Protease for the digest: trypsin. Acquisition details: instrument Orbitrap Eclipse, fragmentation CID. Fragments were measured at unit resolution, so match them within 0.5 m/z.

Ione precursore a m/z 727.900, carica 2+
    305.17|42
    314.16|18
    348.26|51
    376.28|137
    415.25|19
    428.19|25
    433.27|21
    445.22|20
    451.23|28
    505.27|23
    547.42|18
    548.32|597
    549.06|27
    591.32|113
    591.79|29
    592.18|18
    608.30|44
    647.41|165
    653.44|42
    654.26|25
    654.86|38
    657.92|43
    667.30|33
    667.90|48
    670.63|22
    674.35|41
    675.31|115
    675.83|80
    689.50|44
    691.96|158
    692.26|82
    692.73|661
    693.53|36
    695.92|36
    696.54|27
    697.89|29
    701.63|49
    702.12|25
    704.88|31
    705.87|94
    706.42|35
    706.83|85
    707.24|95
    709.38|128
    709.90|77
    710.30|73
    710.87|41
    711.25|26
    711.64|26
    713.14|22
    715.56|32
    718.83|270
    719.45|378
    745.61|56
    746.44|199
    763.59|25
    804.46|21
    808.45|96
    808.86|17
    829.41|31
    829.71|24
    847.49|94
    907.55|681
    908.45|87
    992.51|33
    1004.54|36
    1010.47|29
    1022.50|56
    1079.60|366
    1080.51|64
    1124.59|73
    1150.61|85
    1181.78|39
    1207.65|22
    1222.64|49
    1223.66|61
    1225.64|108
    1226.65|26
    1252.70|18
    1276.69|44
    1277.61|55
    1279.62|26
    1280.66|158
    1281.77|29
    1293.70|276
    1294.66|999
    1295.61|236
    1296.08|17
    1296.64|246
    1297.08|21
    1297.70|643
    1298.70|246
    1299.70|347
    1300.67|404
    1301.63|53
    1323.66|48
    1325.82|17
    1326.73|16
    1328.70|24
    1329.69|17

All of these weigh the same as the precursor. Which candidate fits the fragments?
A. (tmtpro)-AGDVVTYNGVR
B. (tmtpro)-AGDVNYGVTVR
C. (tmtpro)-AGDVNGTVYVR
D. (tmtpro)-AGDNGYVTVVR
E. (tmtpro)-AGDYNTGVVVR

A, i.e. (tmtpro)-AGDVVTYNGVR.

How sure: near certain, 99%
Ions assigned: y4 at 445.22 | y5 at 608.30 | y6 at 709.38 | y7 at 808.45 | y8 at 907.55 | y9 at 1022.50 | y10 at 1079.60 | b1 at 376.28 | b2 at 433.27 | b3 at 548.32 | b4 at 647.41 | b5 at 746.44 | b6 at 847.49 | b7 at 1010.47 | b8 at 1124.59 | b10 at 1280.66 | y3-NH3 at 314.16 | y5-NH3 at 591.32 | y6-NH3 at 692.26 | y9-H2O at 1004.54 | b2-H2O at 415.25 | b6-H2O at 829.41 | b7-H2O at 992.51 | a1 at 348.26 | precursor-H2O^2+ at 718.83 | y8 isotope at 908.45 | y10 isotope at 1080.51 | b10 isotope at 1281.77